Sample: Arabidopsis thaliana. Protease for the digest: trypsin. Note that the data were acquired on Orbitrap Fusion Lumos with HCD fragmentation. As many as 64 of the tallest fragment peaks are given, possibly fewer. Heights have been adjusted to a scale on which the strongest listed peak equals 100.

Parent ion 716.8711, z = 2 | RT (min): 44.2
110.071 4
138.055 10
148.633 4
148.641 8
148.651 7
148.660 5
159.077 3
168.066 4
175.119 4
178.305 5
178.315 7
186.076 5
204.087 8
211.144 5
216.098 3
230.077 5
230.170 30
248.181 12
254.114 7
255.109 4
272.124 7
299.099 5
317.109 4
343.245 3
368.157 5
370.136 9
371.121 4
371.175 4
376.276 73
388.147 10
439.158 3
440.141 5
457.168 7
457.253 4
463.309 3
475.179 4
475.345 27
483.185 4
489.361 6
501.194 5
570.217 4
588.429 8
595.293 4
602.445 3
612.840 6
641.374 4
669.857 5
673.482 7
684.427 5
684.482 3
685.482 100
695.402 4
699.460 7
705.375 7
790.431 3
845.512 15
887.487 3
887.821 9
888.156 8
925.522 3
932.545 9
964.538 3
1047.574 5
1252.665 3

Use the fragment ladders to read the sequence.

Converting the precursor at m/z 716.8711 (2+) to neutral mass gives 1431.728 Da.

The y ions, taken from the C-terminus, build up from water plus a proton (19.018):
y1 376.276: +357.258 = K(+229.16)
y2 475.345: +99.069 = V
y3 588.429: +113.084 = L/I
y4 685.482: +97.053 = P
y5 845.512: +160.030 = C(+57.02)
y6 932.545: +87.033 = S
y7 1047.574: +115.029 = D
MH+ exceeds the last y ion by 385.16, corresponding to a gap, left open

In the b series, reading runs from the N-terminus and begins at a proton (1.007):
b 272.124: +271.117 = a gap consistent with D + R
b 501.194: +229.070 = a gap consistent with D + N

Given the precursor mass, the b ion at 272.124 and the y ion at 1047.574 break bonds that are 114.04 apart: N

Sequence with mass gaps: [271.117]NDSC[Carbamidomethyl]PLVK[TMT6plex]. Mass does not tell L from I, so L stands for either.

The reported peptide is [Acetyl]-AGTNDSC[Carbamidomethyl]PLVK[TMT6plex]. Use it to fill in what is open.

Gap 271.117 -> [Acetyl]-AGT (271.117)
Total: 1431.723 Da calculated, 1431.728 Da from the precursor.

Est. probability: 0.99
Interpreted peaks: 376.276 y1 +K[TMT6plex]; 475.345 y2 +V; 588.429 y3 +L; 685.482 y4 +P; 845.512 y5 +C[Carbamidomethyl]; 932.545 y6 +S; 1047.574 y7 +D; 272.124 b3 +[Acetyl]-AGT; 501.194 b5 +ND; 254.114 b3-H2O; 368.157 b4-H2O; 483.185 b5-H2O; 570.217 b6-H2O; 159.077 internal-GT; 211.144 internal-PL; 216.098 internal-TN; 230.077 internal-ND; 299.099 internal-NDS-H2O; 317.109 internal-NDS; 371.175 internal-C[Carbamidomethyl]PL; 388.147 internal-GTND; 230.170 whole tag